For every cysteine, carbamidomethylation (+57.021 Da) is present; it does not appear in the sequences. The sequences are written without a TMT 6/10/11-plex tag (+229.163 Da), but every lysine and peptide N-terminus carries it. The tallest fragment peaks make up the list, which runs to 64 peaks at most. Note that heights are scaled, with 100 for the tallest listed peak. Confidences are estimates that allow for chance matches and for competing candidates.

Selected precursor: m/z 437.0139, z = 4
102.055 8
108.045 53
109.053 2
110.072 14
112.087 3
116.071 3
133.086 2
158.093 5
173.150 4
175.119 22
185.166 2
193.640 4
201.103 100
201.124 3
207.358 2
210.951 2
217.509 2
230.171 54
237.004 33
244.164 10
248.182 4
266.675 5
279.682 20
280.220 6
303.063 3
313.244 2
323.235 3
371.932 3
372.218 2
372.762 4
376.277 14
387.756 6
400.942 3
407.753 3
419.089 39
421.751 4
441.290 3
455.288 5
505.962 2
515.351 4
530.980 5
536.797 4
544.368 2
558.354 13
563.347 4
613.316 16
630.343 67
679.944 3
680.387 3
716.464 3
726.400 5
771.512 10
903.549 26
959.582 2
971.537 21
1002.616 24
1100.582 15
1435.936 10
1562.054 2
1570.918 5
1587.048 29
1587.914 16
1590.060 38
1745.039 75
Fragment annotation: prec 1745.039, b3 630.343, tag ion 230.171, y5 903.549, y6 1002.616, y1 175.119, b6 971.537, y7++++ 279.682, b3-NH3 613.316, b7 1100.582, y7++ 558.354, imm. E 102.055, y4++ 387.756, b9 1570.918, b4-NH3 726.400, y1-NH3 158.093, b5++ 421.751, y2-NH3 515.351, b1++ 193.640, y3++ 323.235, imm. R-NH3 112.087, y9++ 680.387, b4++ 372.218
Ranking:
1. REDLVEEIKR: secure
PTMs: only the fixed ones
Formula: C70[13C]8H135N19[15N]2O23
Calculated mass: 1744.0249 Da
Precursor error: +0.9 ppm
Protein's organism: Homo sapiens
Measured neutral mass: 1744.026 Da
Order taken from the database: E2-D3, I8-K9

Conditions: organism=Homo sapiens. Recorded for this sample: strain: iPSC line with NKX2-1 GFP and SFTPC tdTomato reporters; material: iPSC-derived alveolar epithelial type 2 cells; genotype: doxycycline-inducible KRAS G12D in AAVS1; extract: whole proteome; tmt mix: doxycycline vs vehicle. Digestion: trypsin. Recorded on Q Exactive HF-X. Fragment m/z values are singly charged equivalents where a charge could be assigned, and as recorded otherwise.